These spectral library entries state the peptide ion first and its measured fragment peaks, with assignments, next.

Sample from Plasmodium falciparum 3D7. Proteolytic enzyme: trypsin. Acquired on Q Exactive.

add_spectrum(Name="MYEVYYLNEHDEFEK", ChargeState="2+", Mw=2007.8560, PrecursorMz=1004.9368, m_z=[146.060,147.113,157.061,159.092,159.113,173.129,175.087,175.119,183.113,183.149,185.056,187.108,199.108,201.123,202.082,211.109,211.144,215.139,216.099,222.095,227.103,228.134,235.145,240.098,244.093,253.094,258.145,263.139,265.118,267.116,268.093,273.120,273.135,277.155,283.103,286.103,293.113,295.111,299.102,299.139,316.129,326.147,326.171,327.133,330.166,337.151,339.166,343.141,355.162,357.250,364.126,369.213,371.135,374.171,382.136,387.167,392.182,397.209,413.203,423.226,424.154,447.230,458.174,467.226,495.228,496.178,511.180,523.224,542.196,548.279,552.267,587.213,596.267,609.261,613.332,617.315,658.247,662.321,667.293,804.351,823.353,839.388,915.385,933.389,935.390,1047.435,1053.521,1064.431,1088.517,1114.507,1154.573,1160.515,1163.516,1212.512,1323.584,1354.625,1469.632,1486.649,1585.711,1715.774], intensity=[3,14,5,48,6,14,8,13,10,6,7,6,6,18,16,5,3,6,3,21,15,8,3,3,7,6,10,6,12,100,7,3,6,6,6,8,25,57,3,8,7,3,8,8,7,8,6,3,7,9,8,7,5,3,9,3,15,3,6,6,66,3,4,3,9,3,3,9,7,6,8,5,10,8,5,10,6,7,11,19,5,3,5,6,6,25,3,6,6,9,3,15,7,3,23,3,6,25,3,3], label=["","y1","","","","","","","","","","","","","","","","","internal NE-CO","","","internal LN","internal VY-CO","","internal NE","internal HD","y2-H2O","internal VY","internal YE-CO","a2","","","","internal YL","","","internal YE","b2","","internal YY-CO","","","","internal YY","","","","","","","internal EHD-H2O","","","internal YEV-H2O","internal EHD","","internal YEV","","","y3","b3","","","","a4","internal NEHD","internal EHDE","b4","","","y4","","","","","","","","y5","y6","","","y7-H2O","y7","","y8","","","","","","y9","","","y10","","y11-NH3","y11","y12",""])
ID confidence: 99%

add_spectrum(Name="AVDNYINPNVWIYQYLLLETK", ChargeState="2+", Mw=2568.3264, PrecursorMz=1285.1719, m_z=[181.098,199.108,202.083,212.104,223.108,226.156,227.103,228.135,230.078,244.166,248.161,250.119,258.109,261.161,277.155,278.115,280.166,282.146,286.141,289.155,292.130,300.171,311.172,326.147,329.147,343.175,346.178,355.162,359.193,365.147,367.198,369.177,375.132,377.204,383.157,391.199,393.142,400.183,405.214,407.230,408.189,419.157,425.216,447.153,455.193,461.205,464.178,469.256,485.247,489.199,490.288,492.211,497.253,498.220,506.226,515.249,518.226,535.253,546.221,560.237,563.248,568.278,577.263,603.372,610.336,615.243,626.278,631.310,659.305,676.330,681.363,707.350,716.459,721.354,754.355,773.345,773.399,782.410,794.445,822.407,867.445,869.447,879.523,884.432,901.459,954.534,980.523,982.536,1007.578,1064.520,1101.609,1129.604,1170.643,1177.609,1178.580,1404.754,1469.804,1568.875,1779.968,1894.012], intensity=[21,16,13,61,14,13,12,14,62,64,34,27,27,32,26,30,16,17,16,26,23,15,54,14,29,25,13,23,27,16,17,15,14,19,17,24,89,49,24,23,15,15,27,19,23,29,35,15,30,14,44,13,39,16,14,15,51,47,25,18,100,14,19,34,33,18,32,25,14,18,18,14,26,14,15,12,16,14,13,13,22,15,38,13,17,26,18,29,19,26,46,65,46,17,14,13,44,17,77,35], label=["","","","","","","","","","","y2","","","","","","","","b3","","","","internal PNV","internal NPN","internal VDN","","","","y3-H2O","","","","","y3","b4-NH3","internal NYI","internal DNY","b4","internal IYQ","","","","internal NPNV","","internal YQY","","","","","","y4","internal VDNY","internal PNVW","","internal DNYI","","","a5","b5-NH3","","b5","internal IYQY","","y5","internal PNVWI","","","","b6-NH3","b6","","","y6","","","b7-NH3","internal PNVWIY","","","","","","y7","","","","","","y8","","","","y9","","","","y11","y12","y14","y15"])
ID confidence: 99%

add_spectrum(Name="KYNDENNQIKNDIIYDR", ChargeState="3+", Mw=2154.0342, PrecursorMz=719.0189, m_z=[157.061,158.093,169.134,171.076,173.129,175.119,181.097,183.113,184.072,186.088,186.124,197.129,199.181,200.139,202.083,204.135,212.067,225.099,226.119,227.175,228.134,229.093,233.092,237.124,240.135,242.187,243.109,244.166,247.144,249.160,250.119,252.109,258.145,273.120,274.155,278.114,284.172,290.146,292.166,297.156,323.098,325.187,335.135,340.125,343.161,357.152,361.187,393.140,406.209,436.183,453.210,471.257,510.262,521.239,566.294,592.331,631.287,650.278,679.378,681.326,696.366,698.240,746.316,747.294,764.318,794.404,859.400,861.330,861.336,862.430,878.364,891.418,895.389,908.447,940.517,942.540,964.531,989.397,1005.971,1006.419,1019.517,1022.472,1036.542,1102.482,1119.511,1149.627,1210.548,1277.690,1287.628,1320.681,1384.677,1384.682,1476.672,1617.795,1634.813,1749.840,1846.868,1863.899,2026.957,2138.018], intensity=[7,8,9,8,8,87,11,8,7,8,10,10,23,7,8,5,6,6,20,12,9,10,9,6,6,6,10,6,20,6,7,7,6,12,9,8,6,11,13,7,8,9,7,8,7,6,6,8,8,13,42,7,6,10,46,6,9,9,63,6,7,6,15,9,10,42,13,7,9,5,32,8,11,100,9,15,13,11,6,18,8,6,88,8,10,29,15,6,12,17,12,8,7,8,8,7,9,10,13,7], label=["","y1-NH3","","","","y1","","","","","","","internal II-CO","","","","","","","internal II","","internal NN","","","","internal IK","internal NQ","","","","internal YN-CO","","","y2-NH3","b2-H2O","internal YN","","y2","b2","","","","","","internal NDI","internal NNQ","","internal YND","b3","y3-NH3","y3","internal IKND","y8-NH3²⁺","b4","y4","","","b5","y5","b11²⁺","y11²⁺","","b6-H2O","b6-NH3","b6","y6","","","b7-NH3","","b7","y7-NH3","","y7","","","","b8-NH3","","b8","y8-NH3","","y8","b9-NH3","b9","y9","","y10","","","","","b12","y13-NH3","y13","y14","y15-NH3","y15","y16",""])
ID confidence: 99%

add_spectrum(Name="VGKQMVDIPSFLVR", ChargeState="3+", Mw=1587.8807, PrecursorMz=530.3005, m_z=[110.071,116.071,120.081,129.102,130.086,134.060,136.076,141.102,147.113,155.118,157.097,167.081,173.128,175.119,183.113,185.092,185.165,186.124,199.108,199.180,200.139,205.097,207.113,211.108,213.159,215.102,215.139,222.123,227.175,228.134,229.118,233.128,233.164,234.650,235.107,237.123,239.113,248.160,257.161,260.106,274.187,276.156,282.181,296.197,309.108,310.176,314.150,314.182,328.186,332.160,342.148,342.199,346.143,348.191,352.184,359.174,370.245,374.207,387.186,387.271,395.241,413.250,417.249,417.281,445.246,456.191,456.245,468.294,474.201,513.339,517.313,521.311,527.264,534.340,544.287,569.376,579.326,602.296,603.362,612.355,615.364,621.371,626.423,631.359,643.361,643.449,659.318,700.414,718.424,758.386,772.403,775.473,806.513,831.497,871.471,886.541,903.566,946.535,1014.597,1032.607], intensity=[4,2,13,19,3,2,14,4,4,7,9,4,3,18,10,7,6,6,1,10,27,2,2,4,4,2,1,2,4,8,22,5,2,3,3,3,2,2,5,3,4,2,2,2,2,2,6,2,6,7,2,1,2,4,2,4,3,2,1,7,3,8,4,3,6,3,2,2,3,2,2,2,2,20,7,3,2,3,2,1,5,44,2,4,5,9,11,7,100,23,3,2,5,5,2,9,29,5,6,5], label=["","","immonium F","a2","","","","","","","b2","internal PS-H2O","","y1","","internal PS","internal LV-CO","internal GK","","","","","internal SF-CO","","internal LV","internal VD","","","","","internal DI","","","","internal SF","","","","y2-NH3","internal QM","y2","","","","","","internal PSF-H2O","internal GKQ","internal VDI","internal PSF","","","internal MVD","internal SFL","","internal QMV","y3-NH3","","","y3","b4-H2O","b4","","","internal IPSF","","","","internal QMVD","","y4-NH3","","b5-NH3","y4","b5","","","","y5-H2O","","a6","y5","","","b6","","","y6-H2O","y6","b7","","","","","b8","","","y8","",""])
ID confidence: 99%

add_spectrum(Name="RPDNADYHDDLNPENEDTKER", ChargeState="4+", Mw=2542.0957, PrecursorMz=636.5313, m_z=[175.119,178.054,178.061,181.061,183.113,199.108,206.341,209.093,217.082,226.119,228.134,230.150,240.134,244.129,246.182,252.109,267.155,284.126,304.161,311.960,398.616,415.386,533.306,542.727,559.259,564.247,648.332,656.781,669.296,759.365,832.355,874.388,891.418,1199.468,1426.598], intensity=[59,12,9,16,10,13,10,11,9,19,10,9,10,11,14,13,18,12,15,11,12,13,51,19,37,13,20,50,83,17,43,17,72,95,100], label=["y1","","","","","","","","internal DT","","internal LN","internal TK","","","","","y4²⁺","","y2","","","","y4","b9²⁺","y9²⁺","","y5","b11²⁺","b6","y6-H2O","b7","y7-NH3","y7","b10","b12"])
ID confidence: 99%